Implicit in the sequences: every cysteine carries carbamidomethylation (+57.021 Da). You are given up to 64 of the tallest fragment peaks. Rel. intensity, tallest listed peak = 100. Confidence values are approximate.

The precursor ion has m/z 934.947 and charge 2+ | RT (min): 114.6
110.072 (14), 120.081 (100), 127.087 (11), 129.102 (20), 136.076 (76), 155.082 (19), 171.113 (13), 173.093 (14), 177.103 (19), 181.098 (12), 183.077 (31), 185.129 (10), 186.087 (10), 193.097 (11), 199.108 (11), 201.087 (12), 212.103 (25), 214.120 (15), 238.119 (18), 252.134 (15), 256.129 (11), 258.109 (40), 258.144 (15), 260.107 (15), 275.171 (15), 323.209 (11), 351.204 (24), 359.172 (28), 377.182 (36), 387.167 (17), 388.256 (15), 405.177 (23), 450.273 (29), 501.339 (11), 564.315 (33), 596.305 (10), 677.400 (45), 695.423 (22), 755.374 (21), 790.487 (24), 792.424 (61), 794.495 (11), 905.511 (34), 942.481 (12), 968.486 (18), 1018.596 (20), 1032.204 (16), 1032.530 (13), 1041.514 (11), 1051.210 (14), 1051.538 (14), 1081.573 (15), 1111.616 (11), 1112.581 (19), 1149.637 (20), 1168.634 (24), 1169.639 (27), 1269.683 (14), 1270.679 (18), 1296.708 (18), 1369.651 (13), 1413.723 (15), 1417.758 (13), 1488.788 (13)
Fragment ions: 1041.514 [y9] | 1369.651 [y12 +EQA] | 186.087 [b2 +NA] | 129.102 [y1-H2O] | 120.081 [immonium F]
Candidate: NATNVEQAFMTMAAEIK
Posterior probability: 0.60
Lower-ranked matches: none close
Observed mass: 1867.879 Da
Probably mixed in: LAMQEFMILPVGASSFK, charge 2, m/z 934.99; its peaks: 185.129 [b2] | 596.305 [y6] | 792.424 [y8] | 905.511 [y9] | 1018.596 [y10] | 1149.637 [y11] | 1296.708 [y12]

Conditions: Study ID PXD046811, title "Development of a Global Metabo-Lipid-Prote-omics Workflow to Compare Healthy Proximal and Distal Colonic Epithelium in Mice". Source species: Mus musculus. Peptides were produced with trypsin as the protease. Spectra from Q Exactive HF-X, fragmentation method HCD.